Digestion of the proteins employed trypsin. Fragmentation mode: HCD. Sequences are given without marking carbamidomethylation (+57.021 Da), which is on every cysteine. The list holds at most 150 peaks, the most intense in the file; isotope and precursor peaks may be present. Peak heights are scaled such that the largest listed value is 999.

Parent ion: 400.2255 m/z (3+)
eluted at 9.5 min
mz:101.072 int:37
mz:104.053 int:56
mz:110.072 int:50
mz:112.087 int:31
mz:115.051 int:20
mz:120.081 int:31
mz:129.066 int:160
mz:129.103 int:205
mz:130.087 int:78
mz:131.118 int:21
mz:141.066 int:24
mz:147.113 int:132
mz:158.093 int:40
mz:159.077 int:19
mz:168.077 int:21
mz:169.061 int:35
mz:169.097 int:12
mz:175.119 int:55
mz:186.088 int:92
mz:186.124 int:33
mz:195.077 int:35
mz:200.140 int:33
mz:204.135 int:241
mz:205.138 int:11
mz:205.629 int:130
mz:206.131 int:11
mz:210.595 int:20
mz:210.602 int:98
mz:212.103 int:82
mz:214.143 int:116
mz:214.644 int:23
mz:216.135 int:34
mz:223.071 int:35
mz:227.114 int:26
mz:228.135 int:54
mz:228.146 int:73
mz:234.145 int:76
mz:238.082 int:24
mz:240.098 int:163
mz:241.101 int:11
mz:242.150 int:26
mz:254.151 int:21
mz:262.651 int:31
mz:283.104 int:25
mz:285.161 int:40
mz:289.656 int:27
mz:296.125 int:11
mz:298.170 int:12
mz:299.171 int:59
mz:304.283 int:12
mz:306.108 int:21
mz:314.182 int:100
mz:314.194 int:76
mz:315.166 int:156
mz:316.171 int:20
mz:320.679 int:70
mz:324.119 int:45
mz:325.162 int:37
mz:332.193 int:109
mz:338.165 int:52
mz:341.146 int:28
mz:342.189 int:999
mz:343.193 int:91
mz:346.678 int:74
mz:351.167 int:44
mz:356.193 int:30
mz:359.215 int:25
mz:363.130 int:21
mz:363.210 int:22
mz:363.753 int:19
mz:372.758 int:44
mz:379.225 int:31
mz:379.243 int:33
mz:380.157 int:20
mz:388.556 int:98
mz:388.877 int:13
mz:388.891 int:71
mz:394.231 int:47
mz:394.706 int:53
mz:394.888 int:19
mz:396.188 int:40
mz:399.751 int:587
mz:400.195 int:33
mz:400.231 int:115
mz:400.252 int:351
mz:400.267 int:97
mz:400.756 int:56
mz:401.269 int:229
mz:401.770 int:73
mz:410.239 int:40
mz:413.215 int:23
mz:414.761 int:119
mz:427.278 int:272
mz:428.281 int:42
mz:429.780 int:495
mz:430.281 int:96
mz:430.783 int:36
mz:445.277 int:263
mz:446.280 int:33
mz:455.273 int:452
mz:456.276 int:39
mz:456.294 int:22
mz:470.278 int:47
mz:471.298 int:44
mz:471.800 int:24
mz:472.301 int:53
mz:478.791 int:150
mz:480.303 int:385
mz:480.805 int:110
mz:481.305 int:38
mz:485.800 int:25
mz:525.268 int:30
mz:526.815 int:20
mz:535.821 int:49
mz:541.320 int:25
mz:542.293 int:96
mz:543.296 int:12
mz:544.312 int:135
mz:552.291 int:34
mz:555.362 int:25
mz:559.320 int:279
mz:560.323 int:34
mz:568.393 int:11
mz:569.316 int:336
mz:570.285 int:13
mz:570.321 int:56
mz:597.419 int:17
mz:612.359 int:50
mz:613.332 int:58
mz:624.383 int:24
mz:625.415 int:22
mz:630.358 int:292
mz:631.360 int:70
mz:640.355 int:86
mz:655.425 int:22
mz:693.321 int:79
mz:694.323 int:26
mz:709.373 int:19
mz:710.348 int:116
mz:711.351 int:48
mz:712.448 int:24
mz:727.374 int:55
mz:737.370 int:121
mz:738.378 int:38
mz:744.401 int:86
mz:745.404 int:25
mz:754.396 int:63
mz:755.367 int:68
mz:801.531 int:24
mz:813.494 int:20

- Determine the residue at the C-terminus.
  Lysine [K].

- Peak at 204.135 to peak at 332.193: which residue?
  The gap equals 128.058 and corresponds to glutamine (Q), which has a residue mass of 128.059.

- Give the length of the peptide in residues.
  Peptide length = 11 residues.

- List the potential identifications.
  1) RANINANLQGK [0.90]

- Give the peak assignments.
  147.113 y(1) +K, 204.135 y(2) +G, 332.193 y(3) +Q, 445.277 y(4) +L, 559.320 y(5) +N, 630.358 y(6) +A, 744.401 y(7) +N, 228.146 b(2) +RA, 342.189 b(3) +N, 455.273 b(4) +I, 569.316 b(5) +N, 285.161 b(5)++, 640.355 b(6) +A, 320.679 b(6)++, 754.396 b(7) +N, 129.103 y(1)-H2O, 130.087 y(1)-NH3, 186.124 y(2)-H2O, 314.182 y(3)-H2O, 315.166 y(3)-NH3, 542.293 y(5)-NH3, 613.332 y(6)-NH3, 727.374 y(7)-NH3, 325.162 b(3)-NH3, 552.291 b(5)-NH3, 737.370 b(7)-NH3, 314.194 a(3), 427.278 a(4), 541.320 a(5), 612.359 a(6), 158.093 internal AN-CO, 186.088 internal AN, 200.140 internal NI-CO, 228.135 internal NI, 242.150 internal LQ, 299.171 internal ANI, 356.193 internal NLQ, 413.215 internal ANIN, 101.072 imm Q, 112.087 imm R-NH3, 205.138 y(2) M+1, 316.171 y(3)-NH3 M+1, 343.193 b(3) M+1, 428.281 a(4) M+1, 446.280 y(4) M+1, 456.276 b(4) M+1, 543.296 y(5)-NH3 M+1, 560.323 y(5) M+1, 570.321 b(5) M+1, 631.360 y(6) M+1, 738.378 b(7)-NH3 M+1, 745.404 y(7) M+1

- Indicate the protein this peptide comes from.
  RPA-related protein RADX (RADX, Q6NSI4), residues 661 to 671.

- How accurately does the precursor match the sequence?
  With a calculated m/z of 400.2265, the error comes to -2.6 ppm.

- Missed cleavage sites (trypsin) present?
  1, located after R1.

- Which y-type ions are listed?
  y1, y2, y3, y4, y5, y6 and y7.